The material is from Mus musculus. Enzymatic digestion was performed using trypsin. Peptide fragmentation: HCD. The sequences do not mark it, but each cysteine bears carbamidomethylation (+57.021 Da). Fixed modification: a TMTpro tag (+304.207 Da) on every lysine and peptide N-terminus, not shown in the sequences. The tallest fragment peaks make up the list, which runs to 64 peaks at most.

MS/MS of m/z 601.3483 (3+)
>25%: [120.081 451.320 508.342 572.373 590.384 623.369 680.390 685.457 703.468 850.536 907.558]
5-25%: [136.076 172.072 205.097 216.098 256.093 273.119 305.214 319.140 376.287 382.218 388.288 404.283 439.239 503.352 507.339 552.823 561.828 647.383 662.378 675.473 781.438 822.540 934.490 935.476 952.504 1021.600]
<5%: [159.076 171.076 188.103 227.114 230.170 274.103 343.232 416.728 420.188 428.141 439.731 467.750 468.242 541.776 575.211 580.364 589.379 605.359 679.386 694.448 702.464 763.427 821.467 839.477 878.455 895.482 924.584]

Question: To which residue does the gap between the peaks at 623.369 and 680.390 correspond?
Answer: The distance between the peaks is 57.021, which fits the residue mass of glycine (G), 57.021.

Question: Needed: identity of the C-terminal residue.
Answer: Lysine [K].

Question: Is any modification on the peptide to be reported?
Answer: No, nothing to report.

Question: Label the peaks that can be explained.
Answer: 120.08 -> Imm-F, 159.08 -> int. TG, 172.07 -> int. GN, 188.10 -> int. NT-CO, 205.10 -> int. FG, 216.10 -> int. NT, 256.09 -> int. TGD-H2O, 273.12 -> int. GNT, 274.10 -> int. TGD, 305.21 -> tag ion, 319.14 -> int. FGN, 376.29 -> a_1, 382.22 -> y_5-H2O^2+, 404.28 -> b_1, 420.19 -> int. FGNT, 439.24 -> y_6-H2O^2+, 439.73 -> y_6-NH3^2+, 451.32 -> y_1, 467.75 -> y_7-H2O^2+, 468.24 -> y_7-NH3^2+, 503.35 -> b_2, 508.34 -> y_2, 541.78 -> y_8-NH3^2+, 572.37 -> b_3-H2O, 590.38 -> b_3, 605.36 -> y_3-H2O, 623.37 -> y_3, 662.38 -> y_4-H2O, 675.47 -> a_4, 680.39 -> y_4, 685.46 -> b_4-H2O, 703.47 -> b_4, 763.43 -> y_5-H2O, 781.44 -> y_5, 822.54 -> a_5, 850.54 -> b_5, 878.46 -> y_6-NH3, 895.48 -> y_6, 907.56 -> b_6, 934.49 -> y_7-H2O, 935.48 -> y_7-NH3, 952.50 -> y_7, 1021.60 -> b_7

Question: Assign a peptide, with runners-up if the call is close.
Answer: VVSIFGNTGDGK - firm, 99%

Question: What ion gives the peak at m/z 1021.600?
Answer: The peak at m/z 1021.600 is the ion b_7, which here means the first 7 residues (VVSIFGN), charge 1+.

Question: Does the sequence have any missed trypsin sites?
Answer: None were missed.

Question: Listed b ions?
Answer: b1, b2, b3, b4, b5, b6 and b7.